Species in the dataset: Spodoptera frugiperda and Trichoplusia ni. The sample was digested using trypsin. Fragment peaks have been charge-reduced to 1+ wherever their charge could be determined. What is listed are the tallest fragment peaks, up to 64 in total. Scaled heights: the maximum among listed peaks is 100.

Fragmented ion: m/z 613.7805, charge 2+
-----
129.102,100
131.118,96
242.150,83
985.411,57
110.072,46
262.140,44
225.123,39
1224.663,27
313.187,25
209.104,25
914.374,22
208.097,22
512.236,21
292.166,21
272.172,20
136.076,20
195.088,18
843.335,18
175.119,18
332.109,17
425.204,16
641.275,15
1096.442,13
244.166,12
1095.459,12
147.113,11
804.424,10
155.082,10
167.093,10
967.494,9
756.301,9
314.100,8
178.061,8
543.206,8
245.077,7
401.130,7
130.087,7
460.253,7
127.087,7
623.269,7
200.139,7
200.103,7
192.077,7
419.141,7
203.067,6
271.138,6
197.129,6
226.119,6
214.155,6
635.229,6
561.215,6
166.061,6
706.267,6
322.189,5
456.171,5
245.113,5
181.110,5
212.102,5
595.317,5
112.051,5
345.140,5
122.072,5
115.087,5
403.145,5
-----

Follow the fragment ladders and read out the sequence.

Precursor record: m/z 613.7805 | charge 2+ | neutral mass 1225.546 Da.

y ions: C-terminus first, starting mass water plus a proton (19.018):
y2 262.140: +243.122 = tentatively D + K, or R + S, order unknown
y3 425.204: +163.064 = Y
y4 512.236: +87.032 = S
y5 641.275: +129.039 = E
y6 756.301: +115.026 = D
y7 843.335: +87.034 = S
y8 914.374: +71.039 = A
y9 985.411: +71.037 = A
The whole peptide (MH+) lies 241.14 above the last y ion, matching tentatively L/I + Q, order unknown

The b ladder begins at 1.007 (a proton) and is read from the N-terminus:
b2 242.150: +241.143 = tentatively L/I + Q, order unknown
b3 313.187: +71.037 = A

Combined: <gap 241.143>AASDESY<gap 243.122>. These steps give only the mass of each gap.

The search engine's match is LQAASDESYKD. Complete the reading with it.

241.143 Da is LQ, whose residues add up to 241.143.
243.122 Da is KD, whose residues add up to 243.122.
Calculated mass 1225.546 Da; observed 1225.546 Da.

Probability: 0.99
Peak annotations:
Y immonium: 136.076
a2: 214.155
b2-17: 225.123
b2: 242.150
y2-17: 245.113
y2: 262.140
internal QAA: 271.138
b3: 313.187
internal SDE-18: 314.100
internal SDE: 332.109
internal AASD: 345.140
internal ASDE: 403.145
internal SDES: 419.141
y3: 425.204
y4: 512.236
y5-18: 623.269
y5: 641.275
y6: 756.301
y7: 843.335
y8: 914.374
y9: 985.411
y10-18: 1095.459
y10-17: 1096.442